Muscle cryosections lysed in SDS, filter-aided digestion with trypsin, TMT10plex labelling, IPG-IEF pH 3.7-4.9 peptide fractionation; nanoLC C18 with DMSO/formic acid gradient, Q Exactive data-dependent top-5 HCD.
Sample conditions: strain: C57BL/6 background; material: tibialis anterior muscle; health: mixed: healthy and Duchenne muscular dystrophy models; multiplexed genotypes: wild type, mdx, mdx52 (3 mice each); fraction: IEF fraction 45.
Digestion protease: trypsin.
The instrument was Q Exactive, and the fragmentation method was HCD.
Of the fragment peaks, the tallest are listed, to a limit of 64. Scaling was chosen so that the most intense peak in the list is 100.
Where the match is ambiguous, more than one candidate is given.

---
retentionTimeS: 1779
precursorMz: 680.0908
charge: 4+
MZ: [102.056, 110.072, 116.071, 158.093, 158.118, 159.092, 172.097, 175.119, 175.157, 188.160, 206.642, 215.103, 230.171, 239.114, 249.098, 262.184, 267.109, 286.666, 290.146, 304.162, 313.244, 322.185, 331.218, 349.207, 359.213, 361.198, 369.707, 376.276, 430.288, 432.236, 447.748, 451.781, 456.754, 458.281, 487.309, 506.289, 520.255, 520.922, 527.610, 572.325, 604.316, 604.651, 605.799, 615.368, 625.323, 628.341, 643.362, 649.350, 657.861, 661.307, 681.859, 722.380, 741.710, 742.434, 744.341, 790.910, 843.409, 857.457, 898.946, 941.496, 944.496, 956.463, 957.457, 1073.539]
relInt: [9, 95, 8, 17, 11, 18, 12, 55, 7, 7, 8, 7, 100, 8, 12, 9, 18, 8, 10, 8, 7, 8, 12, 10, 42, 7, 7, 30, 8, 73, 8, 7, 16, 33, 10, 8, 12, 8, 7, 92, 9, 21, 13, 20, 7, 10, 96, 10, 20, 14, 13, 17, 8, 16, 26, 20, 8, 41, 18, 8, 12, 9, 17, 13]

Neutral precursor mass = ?
With 1.00728 as the proton mass, (m/z − 1.00728) × 4 = 2716.334 Da.

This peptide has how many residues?
Number of residues: 19.

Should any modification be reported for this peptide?
Yes, this peptide carries a TMT 6/10/11-plex tag on the N-terminus, a TMT 6/10/11-plex tag on K11 and oxidation on M14.

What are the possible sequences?
(+229.16)-EVNAVDSEHEK(+229.16)NVM(+15.99)NDAWR
Confidence in the match: very high, 99%

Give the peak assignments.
{"E immonium": 102.056, "H immonium": 110.072, "y1-NH3": 158.093, "W immonium": 159.092, "y1": 175.119, "internal VD": 215.103, "tag ion": 230.171, "internal EH-CO": 239.114, "internal EH-H2O": 249.098, "internal EH": 267.109, "a1": 331.218, "b1": 359.213, "y2": 361.198, "a2": 430.288, "y3": 432.236, "b2": 458.281, "internal EK(+229.16)": 487.309, "b3": 572.325, "b12+++": 604.316, "b9++": 605.799, "a4": 615.368, "b4": 643.362, "y5": 661.307, "b5": 742.434, "y6-CH4SO": 744.341, "y7-CH4SO": 843.409, "b6": 857.457, "b7": 944.496, "y8-CH4SO": 957.457, "b8": 1073.539}